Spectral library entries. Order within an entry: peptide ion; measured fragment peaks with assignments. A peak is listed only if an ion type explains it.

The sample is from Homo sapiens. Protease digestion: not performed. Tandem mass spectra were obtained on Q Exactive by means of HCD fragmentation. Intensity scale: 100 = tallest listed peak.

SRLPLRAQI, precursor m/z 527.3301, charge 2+
132.102=36 y1
227.114=93 b2-NH3
242.150=14 y2-H2O
243.134=13 y2-NH3
244.141=42 b2
353.722=15 b6-NH3++
357.223=19 b3
362.235=28 b6++
389.239=19 b7-NH3++
397.754=19 b7++
461.782=26 b8++
518.816=18 parent-NH3++
567.361=16 b5
697.438=100 y6
706.437=32 b6-NH3
777.472=30 b7-NH3
810.519=79 y7
905.532=20 b8-NH3
Probability: 99%

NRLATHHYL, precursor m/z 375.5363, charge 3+
132.102=43 y1
136.075=100 imm(Y)
271.151=18 b2
347.194=17 b6++
384.235=18 b3
415.722=26 b7++
432.224=11 y3
455.272=16 b4
497.250=11 b8++
693.379=78 b6
Probability: 99%

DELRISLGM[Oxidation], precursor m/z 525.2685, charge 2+
159.076=71 y2-CH4SO
166.053=100 y1
201.123=4 internal IS
205.064=5 y2-H2O
217.082=26 a2
223.074=89 y2
245.077=23 b2
336.158=9 y3
493.268=26 parent-CH4SO++
514.261=23 b4
599.352=8 a5
627.343=8 b5
686.382=5 a6
692.375=13 y6
696.365=6 b6-H2O
714.377=31 b6
741.460=13 y7-CH4SO
799.466=47 a7
805.460=19 y7
809.452=4 b7-H2O
827.460=53 b7
856.485=8 a8
884.482=63 b8
Probability: 99%